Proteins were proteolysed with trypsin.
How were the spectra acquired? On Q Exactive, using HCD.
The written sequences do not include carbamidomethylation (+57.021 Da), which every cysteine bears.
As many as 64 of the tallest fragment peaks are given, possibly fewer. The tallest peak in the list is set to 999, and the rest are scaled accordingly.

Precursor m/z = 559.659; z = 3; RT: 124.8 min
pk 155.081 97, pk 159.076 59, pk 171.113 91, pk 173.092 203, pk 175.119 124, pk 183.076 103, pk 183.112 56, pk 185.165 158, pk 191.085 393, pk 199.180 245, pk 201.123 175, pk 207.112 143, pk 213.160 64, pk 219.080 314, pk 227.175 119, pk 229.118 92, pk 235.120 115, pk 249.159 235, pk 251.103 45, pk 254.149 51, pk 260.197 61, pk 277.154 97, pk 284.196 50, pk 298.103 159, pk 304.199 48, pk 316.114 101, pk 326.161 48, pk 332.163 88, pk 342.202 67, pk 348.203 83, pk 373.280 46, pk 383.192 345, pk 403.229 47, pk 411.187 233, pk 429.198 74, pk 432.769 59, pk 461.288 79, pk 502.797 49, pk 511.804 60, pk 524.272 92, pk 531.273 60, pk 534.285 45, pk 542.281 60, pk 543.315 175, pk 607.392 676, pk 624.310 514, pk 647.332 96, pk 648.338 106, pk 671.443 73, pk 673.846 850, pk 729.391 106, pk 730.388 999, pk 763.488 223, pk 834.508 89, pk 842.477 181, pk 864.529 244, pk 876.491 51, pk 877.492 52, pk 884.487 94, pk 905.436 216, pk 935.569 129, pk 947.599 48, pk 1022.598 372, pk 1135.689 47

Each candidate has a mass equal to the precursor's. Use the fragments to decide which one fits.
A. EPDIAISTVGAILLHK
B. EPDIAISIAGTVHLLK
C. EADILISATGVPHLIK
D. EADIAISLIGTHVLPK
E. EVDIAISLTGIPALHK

Chosen: C (EADILISATGVPHLIK).

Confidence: high
Annotated peaks: 260.197 y2; 373.280 y3; 607.392 y5; 304.199 y5++; 763.488 y7; 864.529 y8; 432.769 y8++; 935.569 y9; 1022.598 y10; 511.804 y10++; 1135.689 y11; 316.114 b3; 429.198 b4; 542.281 b5; 502.797 y10-H2O++; 183.076 b2-H2O; 298.103 b3-H2O; 411.187 b4-H2O; 524.272 b5-H2O; 173.092 a2; 254.149 internal-GVP; 342.202 internal-DIL; 348.203 internal-PHL; 461.288 internal-PHLI